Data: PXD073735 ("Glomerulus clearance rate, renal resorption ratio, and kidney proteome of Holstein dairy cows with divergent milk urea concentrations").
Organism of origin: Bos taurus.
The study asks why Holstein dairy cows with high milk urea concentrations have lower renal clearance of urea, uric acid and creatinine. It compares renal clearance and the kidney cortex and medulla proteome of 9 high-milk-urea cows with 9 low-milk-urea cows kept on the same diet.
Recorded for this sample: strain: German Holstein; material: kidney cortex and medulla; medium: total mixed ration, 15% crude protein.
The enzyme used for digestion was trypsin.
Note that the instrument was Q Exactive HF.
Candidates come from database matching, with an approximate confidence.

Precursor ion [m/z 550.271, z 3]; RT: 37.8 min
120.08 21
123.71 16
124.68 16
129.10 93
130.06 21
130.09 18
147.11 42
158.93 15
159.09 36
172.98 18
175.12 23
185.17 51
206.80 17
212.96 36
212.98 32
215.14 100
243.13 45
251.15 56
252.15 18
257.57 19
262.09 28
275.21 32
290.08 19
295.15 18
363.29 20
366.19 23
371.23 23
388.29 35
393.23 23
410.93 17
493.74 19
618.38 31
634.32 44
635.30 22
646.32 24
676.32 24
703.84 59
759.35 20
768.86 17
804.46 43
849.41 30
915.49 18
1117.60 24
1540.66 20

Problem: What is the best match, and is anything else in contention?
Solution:
  LEDC[+71.0371]GQQWTELKK - 0.99

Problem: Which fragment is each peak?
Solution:
ion	m/z
a2	215.14
y1-H2O	129.10
y11²⁺	703.84
b2	243.13
y6	804.46
y1	147.11
imm(W)	159.09
y3	388.29
y2	275.21
y5	618.38
y10²⁺	646.32
y9	1117.60
int ELK	371.23
y12-H2O²⁺	759.35
y7-NH3	915.49
y1-NH3	130.09

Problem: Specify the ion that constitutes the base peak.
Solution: m/z 215.14 is due to a2, that is, the first 2 residues (LE), charge 1+, minus CO.